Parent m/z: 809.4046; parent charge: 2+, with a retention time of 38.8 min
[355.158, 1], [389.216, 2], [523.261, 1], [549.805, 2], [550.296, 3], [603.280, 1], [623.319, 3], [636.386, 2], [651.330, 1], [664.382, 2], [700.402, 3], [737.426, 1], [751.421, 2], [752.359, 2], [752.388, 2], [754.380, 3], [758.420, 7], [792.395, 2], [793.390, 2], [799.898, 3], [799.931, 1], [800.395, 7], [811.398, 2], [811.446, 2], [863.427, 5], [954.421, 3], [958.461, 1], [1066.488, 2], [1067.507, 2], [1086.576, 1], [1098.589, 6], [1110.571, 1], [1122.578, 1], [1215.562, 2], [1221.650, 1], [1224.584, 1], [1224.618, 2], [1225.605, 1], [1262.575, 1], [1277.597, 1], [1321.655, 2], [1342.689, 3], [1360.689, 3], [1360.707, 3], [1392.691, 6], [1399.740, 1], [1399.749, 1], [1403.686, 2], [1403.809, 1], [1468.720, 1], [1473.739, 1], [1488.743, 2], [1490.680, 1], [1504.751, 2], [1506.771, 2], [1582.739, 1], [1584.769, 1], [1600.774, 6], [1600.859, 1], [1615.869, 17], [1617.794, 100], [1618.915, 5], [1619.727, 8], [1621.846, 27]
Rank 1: KFQFLSDESFNQK
Estimated probability: 90%
Modified residues: none | Monoisotopic mass: 1616.7835 Da | Error: +6.9 ppm | Explained intensity: 42% | Backbone bonds with an ion: 6 of 12 | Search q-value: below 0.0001 | From protein: SH3 domain-containing protein (D1632_08155, A0A3M7LC13) | Taxon: Chryseobacterium nematophagum
Labelled peaks: parent 1617.79 | parent-H2O^2 800.40 | y8 954.42 | y5 623.32 | b5 664.38 | y9 1067.51 | y3 389.22 | y6 752.36 | a5 636.39 | b6 751.42

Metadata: Sample species: Chryseobacterium nematophagum. The sample was digested using trypsin. Analysis was carried out on timsTOF HT.